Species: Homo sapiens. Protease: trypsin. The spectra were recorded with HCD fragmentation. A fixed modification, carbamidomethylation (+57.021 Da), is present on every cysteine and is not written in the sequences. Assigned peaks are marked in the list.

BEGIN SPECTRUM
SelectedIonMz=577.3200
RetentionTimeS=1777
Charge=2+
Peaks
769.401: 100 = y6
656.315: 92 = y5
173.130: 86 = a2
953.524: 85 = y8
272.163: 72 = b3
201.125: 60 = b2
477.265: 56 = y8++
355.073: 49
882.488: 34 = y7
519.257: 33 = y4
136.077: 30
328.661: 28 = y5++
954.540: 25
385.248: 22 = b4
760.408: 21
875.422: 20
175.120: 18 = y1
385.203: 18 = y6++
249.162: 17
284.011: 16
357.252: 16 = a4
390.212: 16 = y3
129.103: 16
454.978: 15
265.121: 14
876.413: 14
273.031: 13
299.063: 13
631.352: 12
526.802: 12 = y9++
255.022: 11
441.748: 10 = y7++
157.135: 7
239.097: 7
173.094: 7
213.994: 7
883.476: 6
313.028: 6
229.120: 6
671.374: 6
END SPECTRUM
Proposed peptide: TVAILHESQR
Estimated confidence: fairly confident
Chemical formula: C49H84N16O16 | Backbone bonds with an ion: 8 of 9 | Protein: Leucine-rich repeat-containing protein 36 (LRRC36, Q1X8D7) | Residues whose order the peaks leave open: S8-Q9